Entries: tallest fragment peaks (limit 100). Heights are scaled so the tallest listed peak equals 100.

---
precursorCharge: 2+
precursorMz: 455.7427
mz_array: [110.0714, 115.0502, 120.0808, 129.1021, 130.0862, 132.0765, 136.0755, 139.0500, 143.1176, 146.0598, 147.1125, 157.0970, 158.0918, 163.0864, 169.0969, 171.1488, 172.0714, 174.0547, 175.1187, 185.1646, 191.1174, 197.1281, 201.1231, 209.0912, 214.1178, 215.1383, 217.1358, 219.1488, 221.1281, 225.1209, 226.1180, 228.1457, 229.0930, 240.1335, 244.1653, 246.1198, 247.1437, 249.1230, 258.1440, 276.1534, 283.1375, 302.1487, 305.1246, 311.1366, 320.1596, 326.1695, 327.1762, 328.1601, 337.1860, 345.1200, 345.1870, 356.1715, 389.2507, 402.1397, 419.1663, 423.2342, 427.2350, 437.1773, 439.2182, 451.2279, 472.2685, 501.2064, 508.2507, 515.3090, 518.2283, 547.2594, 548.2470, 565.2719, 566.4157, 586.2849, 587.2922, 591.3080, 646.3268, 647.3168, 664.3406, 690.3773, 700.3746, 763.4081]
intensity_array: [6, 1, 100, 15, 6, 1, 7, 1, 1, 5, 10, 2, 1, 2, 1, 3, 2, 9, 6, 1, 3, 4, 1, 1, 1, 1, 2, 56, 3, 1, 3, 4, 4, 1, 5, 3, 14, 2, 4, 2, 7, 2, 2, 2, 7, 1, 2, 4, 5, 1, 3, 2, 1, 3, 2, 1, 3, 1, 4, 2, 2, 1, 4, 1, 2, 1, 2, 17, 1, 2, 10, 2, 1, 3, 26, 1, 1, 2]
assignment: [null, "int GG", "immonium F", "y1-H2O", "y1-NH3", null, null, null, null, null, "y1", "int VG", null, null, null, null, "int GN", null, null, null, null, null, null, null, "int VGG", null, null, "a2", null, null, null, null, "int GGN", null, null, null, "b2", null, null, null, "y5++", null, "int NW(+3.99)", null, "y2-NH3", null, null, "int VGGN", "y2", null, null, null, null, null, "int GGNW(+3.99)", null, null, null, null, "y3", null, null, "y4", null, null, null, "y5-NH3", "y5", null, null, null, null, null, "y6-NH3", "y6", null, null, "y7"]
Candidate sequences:
- FVVGGNW(+3.99)K (0.90)
Chemical formula: C43H63N11O11
Calculated monoisotopic mass: 909.4709 Da
Precursor error: -0.0 ppm
Share of listed intensity explained: 69%
Backbone bonds with an ion: 7 of 7
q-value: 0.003
Order not shown by the fragments: none

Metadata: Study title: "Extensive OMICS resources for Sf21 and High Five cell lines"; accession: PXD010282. The study covers Spodoptera frugiperda and Trichoplusia ni. Sample details: strain: Sf21; material: cells; extract: tryptic peptides, high pH reversed-phase prefractionated; method: MaxQuant Andromeda peak list, HCD FTMS. Enzyme: trypsin. Multiply charged fragments may be listed at their singly charged m/z, since the data were charge-deconvoluted.